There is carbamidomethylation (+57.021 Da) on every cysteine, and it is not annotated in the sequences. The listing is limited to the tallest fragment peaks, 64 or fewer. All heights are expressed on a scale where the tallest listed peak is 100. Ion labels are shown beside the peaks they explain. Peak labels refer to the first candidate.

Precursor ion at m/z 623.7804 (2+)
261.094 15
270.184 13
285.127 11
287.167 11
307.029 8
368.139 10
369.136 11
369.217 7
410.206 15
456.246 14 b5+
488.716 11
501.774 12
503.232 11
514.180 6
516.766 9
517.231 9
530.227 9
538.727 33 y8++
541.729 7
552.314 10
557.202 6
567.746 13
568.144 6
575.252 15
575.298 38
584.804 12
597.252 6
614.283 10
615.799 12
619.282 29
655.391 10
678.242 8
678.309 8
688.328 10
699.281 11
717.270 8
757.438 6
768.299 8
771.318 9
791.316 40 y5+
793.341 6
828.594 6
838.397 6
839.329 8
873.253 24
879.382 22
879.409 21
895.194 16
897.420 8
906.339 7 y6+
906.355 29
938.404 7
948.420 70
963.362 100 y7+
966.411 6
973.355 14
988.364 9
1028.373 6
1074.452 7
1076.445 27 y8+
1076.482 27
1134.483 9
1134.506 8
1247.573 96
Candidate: AVIGDIY[Phospho]QCK
Match confidence: 0.99
PTMs: phosphorylation on Y7 | Formula: C51H84N13O19PS | Monoisotopic mass: 1245.5465 Da | Bonds covered: 4 of 9 | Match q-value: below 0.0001 | Protein: Zinc finger homeobox protein 4 (ZFHX4, Q86UP3) | Residues: 911-920 | Organism: Homo sapiens | Measured neutral mass: 1245.546 Da | Stretches of unproven order: A1-V2, I6-K10

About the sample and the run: This one is from Homo sapiens. HEK293T cells expressing GFP-fused SRC kinase domain variants were compared with GFP-only control cells. Phosphopeptides were enriched and analysed by phosphoproteomics to study the effects of the variants. Sample conditions: strain: HEK293T; material: cell lysate; extract: TiO2 phosphopeptide enrichment. Digested with trypsin.